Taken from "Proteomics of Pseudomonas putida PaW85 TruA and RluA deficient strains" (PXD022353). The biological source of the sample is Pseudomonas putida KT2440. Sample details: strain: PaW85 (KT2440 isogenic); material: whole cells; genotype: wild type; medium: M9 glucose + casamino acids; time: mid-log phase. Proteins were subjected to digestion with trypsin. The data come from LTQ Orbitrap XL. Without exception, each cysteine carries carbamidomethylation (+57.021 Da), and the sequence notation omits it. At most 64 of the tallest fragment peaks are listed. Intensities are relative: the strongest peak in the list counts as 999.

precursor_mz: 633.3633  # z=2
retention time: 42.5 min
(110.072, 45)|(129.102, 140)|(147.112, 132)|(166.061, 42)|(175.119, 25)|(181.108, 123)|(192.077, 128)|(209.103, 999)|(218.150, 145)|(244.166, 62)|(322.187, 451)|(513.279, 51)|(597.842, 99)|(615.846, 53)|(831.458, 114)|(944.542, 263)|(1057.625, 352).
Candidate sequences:
* AHLIEKNEIAK 99%
Mods: none; Precursor error: -1.5 ppm; Matched intensity: 89%; Protein's organism: Pseudomonas putida; Residues the ladder does not order: E5-I9
What each peak is:
(110.072, 45) <immonium H>|(129.102, 140) <y1-H2O>|(147.112, 132) <y1>|(166.061, 42) <unassigned>|(175.119, 25) <unassigned>|(181.108, 123) <a2>|(192.077, 128) <unassigned>|(209.103, 999) <b2>|(218.150, 145) <y2>|(244.166, 62) <unassigned>|(322.187, 451) <b3>|(513.279, 51) <unassigned>|(597.842, 99) <y10^2>|(615.846, 53) <unassigned>|(831.458, 114) <y7>|(944.542, 263) <y8>|(1057.625, 352) <y9>.